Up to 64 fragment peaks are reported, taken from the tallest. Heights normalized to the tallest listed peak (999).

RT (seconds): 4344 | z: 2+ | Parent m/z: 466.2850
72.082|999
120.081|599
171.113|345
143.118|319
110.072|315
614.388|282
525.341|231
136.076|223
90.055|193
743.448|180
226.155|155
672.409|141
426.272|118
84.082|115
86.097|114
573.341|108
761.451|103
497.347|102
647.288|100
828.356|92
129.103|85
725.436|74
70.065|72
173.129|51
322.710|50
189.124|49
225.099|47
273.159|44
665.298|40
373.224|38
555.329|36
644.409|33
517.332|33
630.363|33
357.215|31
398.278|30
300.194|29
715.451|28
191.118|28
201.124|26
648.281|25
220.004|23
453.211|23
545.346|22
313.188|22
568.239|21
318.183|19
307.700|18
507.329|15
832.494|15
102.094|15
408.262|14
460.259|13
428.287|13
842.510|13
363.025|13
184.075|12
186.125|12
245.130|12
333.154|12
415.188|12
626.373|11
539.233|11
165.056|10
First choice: VAFPKSLVA (confident)
Formula: C45H74N10O11
Theoretical neutral mass: 930.5539 Da
Matched intensity: 71%
Backbone bonds with an ion: 7 of 8
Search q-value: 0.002
Organism: Homo sapiens
Annotated peaks: V immonium 72.08, F immonium 120.08, b2 171.11, a2 143.12, y6 614.39, int(PKSLV) 525.34, y1 90.06, b7 743.45, int(PK) 226.16, int(PKSL) 426.27, K-NH3 immonium 84.08, L/I immonium 86.10, y7 761.45, b7-H2O 725.44, P immonium 70.07, int(SL-CO) 173.13, y2 189.12, int(FPK) 373.22, y5 517.33, b6 630.36, int(SLV) 300.19, a7 715.45, int(SL) 201.12, int(PKS) 313.19, b3 318.18, y6^2 307.70, y8 832.49, int(FPKS) 460.26, int(KSLV) 428.29, b8 842.51, int(FP) 245.13

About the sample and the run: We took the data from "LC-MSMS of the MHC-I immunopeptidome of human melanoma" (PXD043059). This sample is of Homo sapiens origin. Experimental condition: extract: MHC class I immunoprecipitated peptides. No protease was added before measurement. The instrument in this experiment was orbitrap.